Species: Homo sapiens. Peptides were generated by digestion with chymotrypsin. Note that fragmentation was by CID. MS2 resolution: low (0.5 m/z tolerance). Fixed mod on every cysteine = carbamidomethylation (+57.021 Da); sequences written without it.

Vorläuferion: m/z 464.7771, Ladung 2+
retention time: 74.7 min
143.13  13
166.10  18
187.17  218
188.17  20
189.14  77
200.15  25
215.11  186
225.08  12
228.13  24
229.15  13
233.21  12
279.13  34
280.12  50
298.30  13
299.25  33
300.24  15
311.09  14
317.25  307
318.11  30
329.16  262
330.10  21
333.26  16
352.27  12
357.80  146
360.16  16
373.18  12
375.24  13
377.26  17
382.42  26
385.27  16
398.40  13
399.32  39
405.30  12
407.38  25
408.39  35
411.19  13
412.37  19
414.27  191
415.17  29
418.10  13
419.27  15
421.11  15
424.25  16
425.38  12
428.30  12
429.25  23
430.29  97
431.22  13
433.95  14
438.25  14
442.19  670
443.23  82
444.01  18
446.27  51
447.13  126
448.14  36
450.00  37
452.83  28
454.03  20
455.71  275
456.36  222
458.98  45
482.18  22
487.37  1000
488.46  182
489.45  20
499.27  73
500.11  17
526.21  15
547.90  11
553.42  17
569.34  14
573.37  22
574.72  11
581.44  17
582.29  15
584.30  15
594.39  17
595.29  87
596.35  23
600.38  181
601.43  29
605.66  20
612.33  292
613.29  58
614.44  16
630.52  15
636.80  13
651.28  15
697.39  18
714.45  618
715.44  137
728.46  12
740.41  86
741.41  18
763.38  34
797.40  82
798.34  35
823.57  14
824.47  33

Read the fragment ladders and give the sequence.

At charge 2+, a precursor m/z of 464.7771 gives a neutral mass of 927.540 Da.

y series, reading in from the C-terminus, initial value water plus a proton (19.018):
y2 189.14: +170.12 = possibly A + V, or G + L/I (order not shown)
y3 317.25: +128.11 = K/Q
y4 430.29: +113.04 = L/I
y5 487.37: +57.08 = G
y6 600.38: +113.01 = L/I
y7 714.45: +114.07 = N
Taking the last y ion from MH+ leaves 214.10 = possibly D + V, or L/I + T (order not shown)

The b series is read from the N-terminus and starts from a proton (1.007):
b2 215.11: +214.10 = possibly D + V, or L/I + T (order not shown)
b3 329.16: +114.05 = N
b4 442.19: +113.03 = L/I
b5 499.27: +57.08 = G
b6 612.33: +113.06 = L/I
b7 740.41: +128.08 = K/Q
b8 797.40: +56.99 = G
From the end of the b ladder to the whole peptide (MH+, less water): 113.14 = L/I

That gives [214.10]NLGL(K/Q)GL; these steps do not settle the rest. Any L could be I.

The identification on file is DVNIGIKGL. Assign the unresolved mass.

214.10 = DV (calculated 214.095)
Whole peptide: calculated 927.539 Da, measured 927.540.

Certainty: confident
Assigned peaks: y2 = 189.14, y3 = 317.25, y4 = 430.29, y5 = 487.37, y6 = 600.38, y7 = 714.45, y7++ = 357.80, y8++ = 407.38, b2 = 215.11, b3 = 329.16, b4 = 442.19, b5 = 499.27, b6 = 612.33, b7 = 740.41, b8 = 797.40, y3-H2O = 299.25, b5-NH3 = 482.18, b6-NH3 = 595.29, a2 = 187.17, a4 = 414.27, p-H2O++ = 455.71, y4 isotope = 431.22, b4 isotope = 443.23, y5 isotope = 488.46, b5 isotope = 500.11, b6-NH3 isotope = 596.35, y6 isotope = 601.43, b6 isotope = 613.29, y7 isotope = 715.44, b7 isotope = 741.41, b8 isotope = 798.34